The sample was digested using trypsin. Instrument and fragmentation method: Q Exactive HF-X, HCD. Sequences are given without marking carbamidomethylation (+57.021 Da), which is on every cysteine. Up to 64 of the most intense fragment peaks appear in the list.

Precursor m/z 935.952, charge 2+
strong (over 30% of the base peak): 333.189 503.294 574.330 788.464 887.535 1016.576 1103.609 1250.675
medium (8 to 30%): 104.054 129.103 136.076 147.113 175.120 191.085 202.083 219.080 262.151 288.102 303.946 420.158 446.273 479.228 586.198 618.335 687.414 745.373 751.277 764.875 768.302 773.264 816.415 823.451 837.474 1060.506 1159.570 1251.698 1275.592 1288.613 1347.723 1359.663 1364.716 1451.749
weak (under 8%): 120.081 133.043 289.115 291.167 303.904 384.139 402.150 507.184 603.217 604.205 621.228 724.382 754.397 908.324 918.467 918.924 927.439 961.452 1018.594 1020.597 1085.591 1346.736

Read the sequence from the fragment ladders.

Precursor m/z = 935.952, charge = 2+, neutral mass = 1869.889 Da.

With water plus a proton (19.018) as the starting point, the y ladder from the C-terminus reads:
y1 175.120: +156.102 = R
y2 262.151: +87.031 = S
y3 333.189: +71.038 = A
y4 446.273: +113.084 = L/I
y5 503.294: +57.021 = G
y6 574.330: +71.036 = A
y7 687.414: +113.084 = L/I
y8 788.464: +101.050 = T
y9 887.535: +99.071 = V
y10 1016.576: +129.041 = E
y11 1103.609: +87.033 = S
y12 1250.675: +147.066 = F
y13 1364.716: +114.041 = N
y14 1451.749: +87.033 = S
MH+ - last y ion: 419.15 = a gap, not read here

b series, N-terminal residue first, counted from a proton (1.007):
b2 219.080: +218.073 = a gap that fits A + M(+15.99), or M + S (order open)
b4 420.158: +201.078 = a gap that fits N + S (order open)
b5 507.184: +87.026 = S
b6 621.228: +114.044 = N
b7 768.302: +147.074 = F

That gives <gap 218.073><gap 201.078>SNFSEVTLAGLASR; these steps do not settle the rest. Leu and Ile weigh the same, so both are written L.

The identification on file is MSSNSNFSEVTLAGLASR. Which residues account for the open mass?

218.073 = MS (calculated 218.073)
201.078 = SN (calculated 201.075)
The whole peptide comes to 1869.889 Da, against 1869.889 measured.

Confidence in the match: secure
Fragment matches:
| m/z | ion |
|---|---|
| 175.120 | y1 |
| 262.151 | y2 |
| 333.189 | y3 |
| 446.273 | y4 |
| 503.294 | y5 |
| 574.330 | y6 |
| 687.414 | y7 |
| 788.464 | y8 |
| 887.535 | y9 |
| 1016.576 | y10 |
| 1103.609 | y11 |
| 1250.675 | y12 |
| 1364.716 | y13 |
| 1451.749 | y14 |
| 219.080 | b2 |
| 420.158 | b4 |
| 507.184 | b5 |
| 621.228 | b6 |
| 768.302 | b7 |
| 1085.591 | y11-18 |
| 288.102 | b3-18 |
| 402.150 | b4-18 |
| 603.217 | b6-18 |
| 604.205 | b6-17 |
| 751.277 | b7-17 |
| 191.085 | a2 |
| 927.439 | precursor-17^2 |
| 202.083 | int(SN) |
| 289.115 | int(SSN) |
| 104.054 | immonium M |
| 120.081 | immonium F |